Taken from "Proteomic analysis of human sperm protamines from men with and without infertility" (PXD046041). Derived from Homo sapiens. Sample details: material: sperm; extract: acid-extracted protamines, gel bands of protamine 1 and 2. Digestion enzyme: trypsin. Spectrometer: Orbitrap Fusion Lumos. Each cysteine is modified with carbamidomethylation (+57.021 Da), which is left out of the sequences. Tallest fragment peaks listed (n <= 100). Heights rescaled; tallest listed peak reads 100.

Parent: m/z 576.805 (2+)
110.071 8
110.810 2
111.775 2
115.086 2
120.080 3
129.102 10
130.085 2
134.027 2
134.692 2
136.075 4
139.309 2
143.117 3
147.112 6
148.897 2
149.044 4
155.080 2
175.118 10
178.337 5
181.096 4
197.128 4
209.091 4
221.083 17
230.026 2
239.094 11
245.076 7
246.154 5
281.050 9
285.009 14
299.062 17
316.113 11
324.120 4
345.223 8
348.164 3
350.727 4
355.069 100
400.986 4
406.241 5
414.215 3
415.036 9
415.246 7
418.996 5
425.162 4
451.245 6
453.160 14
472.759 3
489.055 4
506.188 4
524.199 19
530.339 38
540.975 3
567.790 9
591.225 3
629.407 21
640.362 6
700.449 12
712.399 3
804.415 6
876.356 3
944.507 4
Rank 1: (pyro)-QPDEAVGKVAR
How sure: 0.99
Also possible: none
Modified residues: cyclisation to pyroglutamate on the N-terminus
Cleavages seen: 8 of 10
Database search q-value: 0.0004
Source protein: A-kinase anchor protein 4 (AKAP4, Q5JQC9)
Position in protein: 833-843
Taxon: Homo sapiens
Marked peaks:
y1: 175.118
y2: 246.154
y3: 345.223
y5: 530.339
y6: 629.407
y7: 700.449
y7^2+: 350.727
y8^2+: 415.246
y9: 944.507
y9^2+: 472.759
b2: 209.091
b3: 324.120
b4: 453.160
b5: 524.199
y8-18^2+: 406.241
b5-18: 506.188
a2: 181.096
a4: 425.162
precursor-18^2+: 567.790
internal-DEA: 316.113